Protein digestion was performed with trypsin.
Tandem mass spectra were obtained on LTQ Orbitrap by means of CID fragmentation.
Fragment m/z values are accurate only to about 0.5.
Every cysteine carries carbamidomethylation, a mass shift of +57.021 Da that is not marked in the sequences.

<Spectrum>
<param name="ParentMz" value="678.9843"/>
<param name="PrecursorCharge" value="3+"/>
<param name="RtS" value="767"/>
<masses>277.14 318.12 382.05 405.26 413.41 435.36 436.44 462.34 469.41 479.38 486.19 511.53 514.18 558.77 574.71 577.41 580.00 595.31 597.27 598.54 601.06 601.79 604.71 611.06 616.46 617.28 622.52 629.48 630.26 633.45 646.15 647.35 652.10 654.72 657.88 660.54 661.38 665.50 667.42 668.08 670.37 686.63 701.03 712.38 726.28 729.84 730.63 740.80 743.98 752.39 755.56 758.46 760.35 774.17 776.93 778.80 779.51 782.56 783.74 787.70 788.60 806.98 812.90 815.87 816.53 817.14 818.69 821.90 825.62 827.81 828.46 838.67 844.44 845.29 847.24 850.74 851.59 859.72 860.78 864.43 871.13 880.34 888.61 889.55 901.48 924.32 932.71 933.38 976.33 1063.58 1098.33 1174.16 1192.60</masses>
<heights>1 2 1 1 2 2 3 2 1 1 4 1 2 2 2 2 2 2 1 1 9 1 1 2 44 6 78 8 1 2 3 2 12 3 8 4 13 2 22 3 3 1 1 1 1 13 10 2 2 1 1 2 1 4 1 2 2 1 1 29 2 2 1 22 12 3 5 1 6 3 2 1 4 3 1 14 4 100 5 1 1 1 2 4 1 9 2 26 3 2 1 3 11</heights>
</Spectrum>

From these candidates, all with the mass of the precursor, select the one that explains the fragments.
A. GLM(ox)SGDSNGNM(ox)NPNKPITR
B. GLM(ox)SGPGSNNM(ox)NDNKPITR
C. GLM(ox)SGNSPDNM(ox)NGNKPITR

GLM(ox)SGDSNGNM(ox)NPNKPITR, option A. Number of matched b and y ions: 17 for A, 14 for B and 12 for C.

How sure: 0.99
Peak labels: 318.12 = b_3 | 413.41 = y_7^2 | 486.19 = y_4 | 577.41 = b_6 | 601.06 = y_10^2 | 616.46 = y_17-H2O^3 | 622.52 = y_17^3 | 629.48 = y_11^2 | 646.15 = b_7-H2O | 647.35 = b_7-H2O M+1 | 729.84 = y_13^2 | 787.70 = y_14^2 | 815.87 = y_15^2 | 825.62 = y_7 | 850.74 = y_16-H2O^2 or y_16-NH3^2 | 859.72 = y_16^2 | 924.32 = y_17-H2O^2 or y_17-NH3^2 | 933.38 = y_17^2